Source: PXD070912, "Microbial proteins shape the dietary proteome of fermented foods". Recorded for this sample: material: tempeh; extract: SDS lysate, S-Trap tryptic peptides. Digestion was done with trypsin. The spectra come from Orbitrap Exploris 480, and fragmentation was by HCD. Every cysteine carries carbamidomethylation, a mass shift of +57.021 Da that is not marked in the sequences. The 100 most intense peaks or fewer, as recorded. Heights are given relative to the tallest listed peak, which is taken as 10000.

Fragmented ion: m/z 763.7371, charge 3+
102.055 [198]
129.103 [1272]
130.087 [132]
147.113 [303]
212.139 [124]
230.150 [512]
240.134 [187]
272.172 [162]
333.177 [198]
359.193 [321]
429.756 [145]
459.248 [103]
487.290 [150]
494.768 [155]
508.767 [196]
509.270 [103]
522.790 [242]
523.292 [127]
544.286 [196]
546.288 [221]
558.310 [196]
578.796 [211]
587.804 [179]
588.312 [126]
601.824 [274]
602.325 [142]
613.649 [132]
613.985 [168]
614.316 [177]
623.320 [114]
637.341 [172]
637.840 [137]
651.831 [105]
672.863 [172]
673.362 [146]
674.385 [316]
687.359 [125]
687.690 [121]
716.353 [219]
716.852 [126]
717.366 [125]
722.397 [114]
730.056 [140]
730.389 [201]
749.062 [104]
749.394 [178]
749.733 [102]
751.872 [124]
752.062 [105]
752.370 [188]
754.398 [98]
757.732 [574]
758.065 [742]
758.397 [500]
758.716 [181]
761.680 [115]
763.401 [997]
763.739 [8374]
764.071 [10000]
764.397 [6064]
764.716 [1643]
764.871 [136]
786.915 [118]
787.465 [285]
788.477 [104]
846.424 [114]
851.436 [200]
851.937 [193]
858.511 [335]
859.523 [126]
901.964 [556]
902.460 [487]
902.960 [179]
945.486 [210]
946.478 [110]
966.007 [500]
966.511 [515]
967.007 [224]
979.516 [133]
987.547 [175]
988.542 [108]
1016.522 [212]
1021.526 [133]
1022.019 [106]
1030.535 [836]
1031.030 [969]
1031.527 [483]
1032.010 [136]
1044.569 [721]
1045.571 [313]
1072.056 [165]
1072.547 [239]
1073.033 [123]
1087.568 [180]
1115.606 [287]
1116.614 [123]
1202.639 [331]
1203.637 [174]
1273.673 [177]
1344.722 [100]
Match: TKEKTEEVAASAGEALKNVGEK (confidence 0.99)
Elemental formula: C96H165N27O37
Share of listed intensity explained: 76%
Backbone bonds with an ion: 19 of 21
Measured neutral mass: 2288.189 Da
What each peak is: parent+++ 13C (764.071), parent+++ (763.739), y1-H2O+ (129.103), y20++ 13C (1031.030), y20++ (1030.535), parent-H2O+++ 13C (758.065), y10+ (1044.569), parent-H2O+++ (757.732), y18++ (901.964), y19++ 13C (966.511), b2+ (230.150), parent-H2O+++ 13C2 (758.397), y19++ (966.007), y18++ 13C (902.460), y20++ 13C2 (1031.527), y8+ (858.511), y12+ (1202.639), b3+ (359.193), y6+ (674.385), y10+ 13C (1045.571), y1+ (147.113), y11+ (1115.606), y7+ (787.465), y12++ (601.824), y10++ (522.790), y19++ 13C2 (967.007), y5+ (546.288), b14++ (716.353), b9+ (1016.522), b11-H2O++ (578.796), b8+ (945.486), y21+++ 13C (730.389), y17++ (851.436), y3+ (333.177), immonium E (102.055), b10++ (544.286), y11++ (558.310), b9++ (508.767), y17++ 13C (851.937), b15++ 13C (752.370), b10+ (1087.568), y18++ 13C2 (902.960), b11++ (587.804), y13+ (1273.673), y9+ (987.547), y12+ 13C (1203.637), y13++ (637.341), y14++ (672.863), b21++ (1072.056), b4+ (487.290), y14++ 13C (673.362), y8++ (429.756), y12++ 13C (602.325), y21+++ (730.056), y13++ 13C (637.840), y20-H2O++ (1021.526), y1-NH3+ (130.087), y10++ 13C (523.292), b14++ 13C (716.852), y20+++ (687.359), b2-H2O+ (212.139), b15++ (751.872), y11+ 13C (1116.614), y20+++ 13C (687.690), y16++ (786.915), y15++ (722.397), b7+ (846.424), b12++ (623.320), y9+ 13C (988.542), y20-H2O++ 13C (1022.019), b13++ (651.831), b9++ 13C (509.270), y14+ (1344.722)